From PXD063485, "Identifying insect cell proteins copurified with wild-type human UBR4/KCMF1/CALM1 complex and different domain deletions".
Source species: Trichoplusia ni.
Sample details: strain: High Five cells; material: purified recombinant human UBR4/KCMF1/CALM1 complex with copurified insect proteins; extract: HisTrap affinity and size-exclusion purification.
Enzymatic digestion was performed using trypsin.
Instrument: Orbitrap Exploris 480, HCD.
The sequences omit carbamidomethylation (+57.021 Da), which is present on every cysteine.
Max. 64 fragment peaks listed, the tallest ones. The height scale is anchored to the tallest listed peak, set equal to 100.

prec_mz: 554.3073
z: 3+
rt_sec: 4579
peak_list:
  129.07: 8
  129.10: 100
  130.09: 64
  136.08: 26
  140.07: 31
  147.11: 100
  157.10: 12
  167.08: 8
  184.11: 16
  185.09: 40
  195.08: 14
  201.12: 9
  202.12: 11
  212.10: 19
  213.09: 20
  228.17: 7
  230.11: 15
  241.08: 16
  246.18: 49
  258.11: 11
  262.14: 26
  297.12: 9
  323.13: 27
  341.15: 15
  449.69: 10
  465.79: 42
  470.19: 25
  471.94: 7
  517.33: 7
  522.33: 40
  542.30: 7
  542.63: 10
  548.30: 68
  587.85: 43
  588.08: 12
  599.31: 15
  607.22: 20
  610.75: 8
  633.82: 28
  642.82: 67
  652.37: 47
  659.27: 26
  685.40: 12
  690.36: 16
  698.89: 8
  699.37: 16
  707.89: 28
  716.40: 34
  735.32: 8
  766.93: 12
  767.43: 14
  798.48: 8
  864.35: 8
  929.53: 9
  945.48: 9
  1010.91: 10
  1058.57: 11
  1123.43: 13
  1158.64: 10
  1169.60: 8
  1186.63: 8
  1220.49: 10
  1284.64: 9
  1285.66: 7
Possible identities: {"QTQEMLGRSLASIVK": "confident"}
Elemental formula: C70H125N21O23S
Cleavages seen: 9 of 14
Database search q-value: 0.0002
Protein match: Exocyst complex component (LOC113494726, A0A7E5VKY1)
Residues: 206-220
Organism: Trichoplusia ni
Precursor neutral mass: 1659.900 Da
Residues the ladder does not order: G7-L10, A11-I13
What each peak is:
147.11: y1
246.18: y2
517.33: y5
465.79: y9++
522.33: y10++
587.85: y11++
652.37: y12++
716.40: y13++
766.93: y14++
230.11: b2
129.10: y1-H2O
130.09: y1-NH3
228.17: y2-H2O
707.89: y13-NH3++
212.10: b2-H2O
213.09: b2-NH3
341.15: b3-NH3
470.19: b4-NH3
599.31: b11-H2O++
1284.64: b12-H2O
642.82: b12-H2O++
699.37: b13-H2O++
202.12: a2
548.30: prec-H2O+++
201.12: internal-SL
258.11: internal-QE
767.43: y14++ iso1